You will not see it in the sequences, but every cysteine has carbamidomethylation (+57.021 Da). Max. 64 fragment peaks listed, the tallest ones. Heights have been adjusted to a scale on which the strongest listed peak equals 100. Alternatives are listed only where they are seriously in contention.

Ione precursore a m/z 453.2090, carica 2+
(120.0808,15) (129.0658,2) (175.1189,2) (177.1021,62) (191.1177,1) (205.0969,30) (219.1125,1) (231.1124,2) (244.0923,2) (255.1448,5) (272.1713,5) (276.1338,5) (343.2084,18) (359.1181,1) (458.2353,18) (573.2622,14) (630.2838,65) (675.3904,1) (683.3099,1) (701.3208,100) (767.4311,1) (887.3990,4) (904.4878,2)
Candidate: GFAGDDAPR (prob. 99%)
Modified residues: none | Theoretical neutral mass: 904.4039 Da | Precursor mass error: -0.5 ppm | Matched intensity: 97% | Observed mass: 904.403 Da | Peptide ends: one end was not made by the enzyme
Assigned peaks:
ion	m/z
y7	701.32
y6	630.28
a2	177.10
b2	205.10
y3	343.21
y4	458.24
immonium F	120.08
y5	573.26
y2	272.17
b3	276.13
y2-NH3	255.14
y1	175.12
AG internal	129.07
AGD internal	244.09
FA-CO internal	191.12
y7-H2O	683.31
AGDD internal	359.12
FA internal	219.11

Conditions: Sample species: Mus musculus. Sample details: material: CD4+ effector T cells; extract: Strep-Tactin affinity purification of PD-1 complexes. Enzyme used for proteolysis: trypsin. The instrument in this experiment was Orbitrap Fusion Lumos. Fragments with a clear isotope pattern were recalculated as singly charged ions.